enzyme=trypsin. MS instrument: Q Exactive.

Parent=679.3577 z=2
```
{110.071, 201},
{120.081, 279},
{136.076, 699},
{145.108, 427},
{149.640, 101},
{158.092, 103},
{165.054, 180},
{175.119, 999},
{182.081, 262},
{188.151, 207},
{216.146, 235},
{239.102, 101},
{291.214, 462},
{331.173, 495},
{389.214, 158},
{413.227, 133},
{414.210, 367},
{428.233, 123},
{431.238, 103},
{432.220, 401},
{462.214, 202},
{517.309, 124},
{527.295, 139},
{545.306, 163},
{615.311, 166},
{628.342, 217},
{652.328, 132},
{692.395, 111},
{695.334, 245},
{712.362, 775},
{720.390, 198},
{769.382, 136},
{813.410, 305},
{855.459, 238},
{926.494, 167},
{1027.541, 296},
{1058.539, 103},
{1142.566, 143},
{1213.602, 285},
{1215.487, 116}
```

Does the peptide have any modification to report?
Yes, it bears an iTRAQ 4-plex tag on the N-terminus.

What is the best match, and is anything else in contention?
1. (itraq4)-ADTLTPPEVDR	99%

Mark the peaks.
175.119	y_1
389.214	y_3
615.311	y_5
712.362	y_6
813.410	y_7
926.494	y_8
1027.541	y_9
1142.566	y_10
216.146	b_1
331.173	b_2
432.220	b_3
545.306	b_4
158.092	y_1-NH3
695.334	y_6-NH3
414.210	b_3-H2O
527.295	b_4-H2O
628.342	b_5-H2O
188.151	a_1
517.309	a_4
145.108	cleaved tag

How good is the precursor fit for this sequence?
The calculated m/z comes out at 679.3576, for an error of +0.1 ppm.

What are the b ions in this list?
b1, b2, b3 and b4.